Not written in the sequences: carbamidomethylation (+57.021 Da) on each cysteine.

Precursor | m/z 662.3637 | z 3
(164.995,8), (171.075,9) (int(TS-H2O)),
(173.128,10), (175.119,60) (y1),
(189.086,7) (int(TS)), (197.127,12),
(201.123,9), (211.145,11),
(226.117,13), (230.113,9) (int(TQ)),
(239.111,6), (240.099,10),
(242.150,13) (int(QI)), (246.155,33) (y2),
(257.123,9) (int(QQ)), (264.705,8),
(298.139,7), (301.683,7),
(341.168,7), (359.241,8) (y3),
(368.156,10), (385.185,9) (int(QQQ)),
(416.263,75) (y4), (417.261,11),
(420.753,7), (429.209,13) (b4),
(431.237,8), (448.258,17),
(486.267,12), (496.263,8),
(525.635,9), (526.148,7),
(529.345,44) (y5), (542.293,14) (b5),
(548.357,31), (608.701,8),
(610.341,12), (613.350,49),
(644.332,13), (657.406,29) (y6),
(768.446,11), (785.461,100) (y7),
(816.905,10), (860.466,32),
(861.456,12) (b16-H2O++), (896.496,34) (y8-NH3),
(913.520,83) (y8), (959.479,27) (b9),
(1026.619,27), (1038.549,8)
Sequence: GNKELTSTQIQQQLGLAR [very high, 99%]
Modified residues: none
Chemical formula: C83H145N27O29
Calculated monoisotopic mass: 1984.0702 Da
Precursor error: -0.4 ppm
Intensity explained: 60%
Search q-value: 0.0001
Protein match: Protein transport protein SEC23 (TGGT1_291680, S7VXH0)
Species: Toxoplasma gondii

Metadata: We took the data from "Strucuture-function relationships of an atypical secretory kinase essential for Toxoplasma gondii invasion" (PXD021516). Sample: Toxoplasma gondii GT1. Toxoplasma gondii tachyzoites with the rhoptry kinase RON13 knocked down were compared with parental parasites. RON4 was immunoprecipitated and analysed by mass spectrometry to study the RON complex. The study aims to show how RON13 affects phosphorylation and invasion. Protease: trypsin. Instrument | Q Exactive Plus.